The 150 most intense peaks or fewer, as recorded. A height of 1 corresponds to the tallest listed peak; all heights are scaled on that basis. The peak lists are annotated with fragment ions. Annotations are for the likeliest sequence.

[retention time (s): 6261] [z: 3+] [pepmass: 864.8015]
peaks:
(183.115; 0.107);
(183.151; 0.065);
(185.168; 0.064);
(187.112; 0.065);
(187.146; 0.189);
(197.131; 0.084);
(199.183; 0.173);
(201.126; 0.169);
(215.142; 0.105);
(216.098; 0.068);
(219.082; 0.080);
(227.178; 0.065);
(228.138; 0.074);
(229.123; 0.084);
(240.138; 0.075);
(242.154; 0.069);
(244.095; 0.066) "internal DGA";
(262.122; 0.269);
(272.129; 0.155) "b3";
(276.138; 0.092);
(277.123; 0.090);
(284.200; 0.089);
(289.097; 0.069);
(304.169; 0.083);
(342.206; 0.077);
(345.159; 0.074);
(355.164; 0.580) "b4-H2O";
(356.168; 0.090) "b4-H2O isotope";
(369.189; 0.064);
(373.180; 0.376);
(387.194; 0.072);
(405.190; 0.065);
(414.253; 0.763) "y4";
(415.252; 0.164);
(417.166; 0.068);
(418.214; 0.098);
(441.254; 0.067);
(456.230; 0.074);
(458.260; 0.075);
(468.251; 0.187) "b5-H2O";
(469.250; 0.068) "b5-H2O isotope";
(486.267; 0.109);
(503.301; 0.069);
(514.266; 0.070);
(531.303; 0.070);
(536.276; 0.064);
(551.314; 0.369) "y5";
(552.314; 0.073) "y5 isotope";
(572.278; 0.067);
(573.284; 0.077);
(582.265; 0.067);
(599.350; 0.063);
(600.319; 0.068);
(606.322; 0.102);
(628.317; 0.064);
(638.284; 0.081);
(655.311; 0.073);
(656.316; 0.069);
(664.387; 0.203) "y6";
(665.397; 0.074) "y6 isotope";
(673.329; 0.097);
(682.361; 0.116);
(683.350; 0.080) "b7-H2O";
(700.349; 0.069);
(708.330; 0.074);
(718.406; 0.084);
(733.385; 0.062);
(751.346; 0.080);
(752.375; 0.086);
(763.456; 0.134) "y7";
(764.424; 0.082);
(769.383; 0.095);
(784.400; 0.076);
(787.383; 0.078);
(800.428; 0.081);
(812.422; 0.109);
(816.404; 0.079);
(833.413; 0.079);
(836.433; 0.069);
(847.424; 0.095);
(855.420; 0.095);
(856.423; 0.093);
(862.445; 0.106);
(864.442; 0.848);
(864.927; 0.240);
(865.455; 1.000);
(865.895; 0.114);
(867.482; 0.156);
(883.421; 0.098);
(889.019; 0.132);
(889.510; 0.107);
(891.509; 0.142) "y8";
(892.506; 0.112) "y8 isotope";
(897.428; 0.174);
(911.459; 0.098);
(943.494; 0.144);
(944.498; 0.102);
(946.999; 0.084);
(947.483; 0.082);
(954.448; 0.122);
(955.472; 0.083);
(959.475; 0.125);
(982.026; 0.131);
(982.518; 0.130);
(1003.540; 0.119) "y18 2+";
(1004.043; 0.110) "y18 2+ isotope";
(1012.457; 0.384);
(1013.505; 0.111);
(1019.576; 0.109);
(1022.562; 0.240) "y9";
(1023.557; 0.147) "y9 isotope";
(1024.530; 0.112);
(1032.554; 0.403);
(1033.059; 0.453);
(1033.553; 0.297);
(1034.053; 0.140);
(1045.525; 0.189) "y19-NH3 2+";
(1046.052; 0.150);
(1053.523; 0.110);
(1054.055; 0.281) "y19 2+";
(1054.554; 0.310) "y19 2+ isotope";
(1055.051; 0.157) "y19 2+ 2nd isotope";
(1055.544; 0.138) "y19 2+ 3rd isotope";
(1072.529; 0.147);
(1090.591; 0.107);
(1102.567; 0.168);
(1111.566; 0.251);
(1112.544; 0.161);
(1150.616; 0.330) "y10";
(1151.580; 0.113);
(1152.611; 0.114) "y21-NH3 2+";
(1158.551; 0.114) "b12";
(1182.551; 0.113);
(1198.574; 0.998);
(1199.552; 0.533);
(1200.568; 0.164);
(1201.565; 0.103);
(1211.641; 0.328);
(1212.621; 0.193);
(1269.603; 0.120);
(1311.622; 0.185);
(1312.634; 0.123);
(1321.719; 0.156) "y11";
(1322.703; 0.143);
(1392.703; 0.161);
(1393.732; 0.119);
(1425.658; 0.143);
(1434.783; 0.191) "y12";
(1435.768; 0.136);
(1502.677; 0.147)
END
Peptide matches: {"GDVTITNDGATILK[Carbamyl]QMQVLHPAAR": "90%"}
Modified residues: carbamylation on K14; Elemental formula: C110H186N34O36S; Calculated mass: 2591.3490 Da; Mass error: +13.0 ppm; Cleavages seen: 12 of 23; Neutral mass: 2591.383 Da; Residues the ladder does not order: G1-V3, T4-I5, N7-I12, P21-R24

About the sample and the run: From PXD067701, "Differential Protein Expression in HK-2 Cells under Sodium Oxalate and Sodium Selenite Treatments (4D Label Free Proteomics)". The sample was obtained from Homo sapiens. Sample details: strain: HK-2; material: cells. The digestion used trypsin. The measurements used Q Exactive as the mass spectrometer and HCD for fragmentation.